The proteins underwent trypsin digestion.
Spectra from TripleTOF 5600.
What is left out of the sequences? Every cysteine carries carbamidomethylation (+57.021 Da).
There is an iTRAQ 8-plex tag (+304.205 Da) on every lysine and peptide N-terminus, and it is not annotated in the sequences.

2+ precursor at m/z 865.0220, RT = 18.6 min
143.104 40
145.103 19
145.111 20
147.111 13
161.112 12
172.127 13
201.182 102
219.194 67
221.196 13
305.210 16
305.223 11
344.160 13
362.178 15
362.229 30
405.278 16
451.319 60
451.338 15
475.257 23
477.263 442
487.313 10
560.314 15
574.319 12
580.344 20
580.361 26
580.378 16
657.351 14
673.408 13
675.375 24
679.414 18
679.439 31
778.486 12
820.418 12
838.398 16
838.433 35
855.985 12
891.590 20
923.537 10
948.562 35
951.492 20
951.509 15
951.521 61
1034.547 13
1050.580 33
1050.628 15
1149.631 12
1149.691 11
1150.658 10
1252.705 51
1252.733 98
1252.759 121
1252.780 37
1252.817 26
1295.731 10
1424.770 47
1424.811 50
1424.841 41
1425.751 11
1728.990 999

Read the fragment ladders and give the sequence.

The precursor at m/z 865.0220, charge 2+, has a neutral mass of 1728.029 Da.

The y ions, taken from the C-terminus, build up from water plus a proton (19.018):
y1 451.319: +432.301 = K(+304.21)
y2 580.361: +129.042 = E
y3 679.439: +99.078 = V
y5 891.590: +212.151 = a gap that may be L/I + V (this step gives no order)
Step from the final y ion to the whole peptide (MH+): 837.45 = an unresolved gap

The b-ion series, read from the N-terminus, with a start of 1.007 (one proton):
b1 362.229: +361.222 = G with the terminal +304.21
b2 477.263: +115.034 = D
b3 574.319: +97.056 = P
b5 838.433: +264.114 = a gap that may be T + Y (this step gives no order)
b6 951.509: +113.076 = L/I
b7 1050.580: +99.071 = V
b8 1149.631: +99.051 = V
Remainder from the last b ion to MH+ minus water: 561.40 = an unresolved gap

Sequence with mass gaps: GDP<264.114>LVVEK. Mass does not tell L from I, so L stands for either.

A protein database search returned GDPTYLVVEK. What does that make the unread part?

TY accounts for the 264.114 gap (calc. 264.111).
Whole peptide: calculated 1727.992 Da, measured 1728.029.

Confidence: almost certain
Annotation:
- y1, 451.319
- y2, 580.361
- y3, 679.439
- y4, 778.486
- y5, 891.590
- y8, 1252.733
- b1, 362.229
- b2, 477.263
- b3, 574.319
- b5, 838.433
- b6, 951.509
- b7, 1050.580
- b8, 1149.631
- y9-H2O^2, 675.375
- b4-H2O, 657.351
- b5-H2O, 820.418
- prec-H2O^2, 855.985
- prec, 1728.990
- internal-PTYL, 475.257